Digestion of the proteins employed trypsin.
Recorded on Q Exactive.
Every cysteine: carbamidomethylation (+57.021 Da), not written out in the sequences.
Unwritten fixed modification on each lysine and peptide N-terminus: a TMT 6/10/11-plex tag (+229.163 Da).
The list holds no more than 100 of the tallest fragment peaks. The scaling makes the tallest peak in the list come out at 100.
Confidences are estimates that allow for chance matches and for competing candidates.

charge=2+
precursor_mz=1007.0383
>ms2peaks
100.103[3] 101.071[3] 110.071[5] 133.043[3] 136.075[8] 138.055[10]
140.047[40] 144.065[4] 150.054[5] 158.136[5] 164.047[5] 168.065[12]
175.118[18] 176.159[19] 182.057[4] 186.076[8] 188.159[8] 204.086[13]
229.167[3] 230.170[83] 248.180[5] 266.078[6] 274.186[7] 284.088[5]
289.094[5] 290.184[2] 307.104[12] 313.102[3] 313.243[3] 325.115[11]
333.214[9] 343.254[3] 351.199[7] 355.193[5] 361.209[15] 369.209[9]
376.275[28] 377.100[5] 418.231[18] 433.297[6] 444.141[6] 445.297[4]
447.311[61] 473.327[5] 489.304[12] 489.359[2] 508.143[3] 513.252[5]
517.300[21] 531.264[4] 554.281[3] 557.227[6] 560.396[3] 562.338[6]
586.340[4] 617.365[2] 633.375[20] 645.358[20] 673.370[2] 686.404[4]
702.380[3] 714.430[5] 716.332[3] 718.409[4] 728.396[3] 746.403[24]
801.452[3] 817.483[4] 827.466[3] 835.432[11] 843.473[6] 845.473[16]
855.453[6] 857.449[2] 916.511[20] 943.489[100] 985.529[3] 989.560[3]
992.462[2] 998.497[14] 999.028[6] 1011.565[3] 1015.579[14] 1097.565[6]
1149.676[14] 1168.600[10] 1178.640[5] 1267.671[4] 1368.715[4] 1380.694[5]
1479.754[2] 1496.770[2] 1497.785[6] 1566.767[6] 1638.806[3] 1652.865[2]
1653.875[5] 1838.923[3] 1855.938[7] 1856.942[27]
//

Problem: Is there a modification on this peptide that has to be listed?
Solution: Negative.

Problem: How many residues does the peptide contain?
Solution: Residue count: 15.

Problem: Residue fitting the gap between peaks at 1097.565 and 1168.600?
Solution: A residue mass of 71.037, that of alanine (A), matches the observed gap of 71.035.

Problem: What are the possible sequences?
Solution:
#1 MGVQTVAVYSDADAK [99%]

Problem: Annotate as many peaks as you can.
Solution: 376.275 = y1, 447.311 = y2, 562.338 = y3, 633.375 = y4, 835.432 = y6, 998.497 = y7, 1097.565 = y8, 1168.600 = y9, 1267.671 = y10, 1368.715 = y11, 1496.770 = y12, 1652.865 = y14, 361.209 = b1, 418.231 = b2, 517.300 = b3, 645.358 = b4, 746.403 = b5, 845.473 = b6, 916.511 = b7, 1015.579 = b8, 1178.640 = b9, 1380.694 = b11, 1566.767 = b13, 1479.754 = y12-17, 728.396 = b5-18, 827.466 = b6-18, 333.214 = a1, 489.304 = a3, 617.365 = a4, 718.409 = a5, 817.483 = a6, 101.071 = immonium Q, 136.075 = immonium Y, 230.170 = intact tag

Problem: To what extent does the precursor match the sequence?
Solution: Theoretical m/z = 1007.0400, thus error = -1.7 ppm.

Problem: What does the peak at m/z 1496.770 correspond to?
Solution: m/z 1496.770, ion y12, the last 12 residues (QTVAVYSDADAK), charge 1+.

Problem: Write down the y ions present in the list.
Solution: y1, y2, y3, y4, y6, y7, y8, y9, y10, y11, y12 and y14.